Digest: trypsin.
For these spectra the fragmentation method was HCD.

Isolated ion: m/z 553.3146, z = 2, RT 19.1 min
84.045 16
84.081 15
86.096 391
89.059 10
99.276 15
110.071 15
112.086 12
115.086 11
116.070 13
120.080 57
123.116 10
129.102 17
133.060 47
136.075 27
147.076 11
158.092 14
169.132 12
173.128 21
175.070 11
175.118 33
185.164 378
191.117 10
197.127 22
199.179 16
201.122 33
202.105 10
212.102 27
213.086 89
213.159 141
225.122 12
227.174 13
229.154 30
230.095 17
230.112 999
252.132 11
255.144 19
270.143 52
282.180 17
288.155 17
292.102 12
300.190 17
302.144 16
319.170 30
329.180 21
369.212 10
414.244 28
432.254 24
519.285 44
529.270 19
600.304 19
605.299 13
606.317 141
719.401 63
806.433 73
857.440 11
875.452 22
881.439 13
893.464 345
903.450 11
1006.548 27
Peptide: VLSSLSSLGSR (0.99)
Mods: none
Elemental formula: C46H84N14O17
Theoretical neutral mass: 1104.6139 Da
Error: +0.7 ppm
Matched intensity: 54%
Bonds covered: 9 of 10
Stretches of unproven order: G9-S10
Peak annotations: y1 175.118, y3 319.170, y4 432.254, y5 519.285, y6 606.317, y7 719.401, y8 806.433, y9 893.464, y10 1006.548, b2 213.159, b3 300.190, y1-NH3 158.092, y3-NH3 302.144, y4-H2O 414.244, y9-H2O 875.452, b3-H2O 282.180, b4-H2O 369.212, a2 185.164, int SS-CO 147.076, int LS-CO 173.128, int SS 175.070, int LS 201.122, int LSS-H2O 270.143, int LSS 288.155, imm L/I 86.096, imm R-NH3 112.086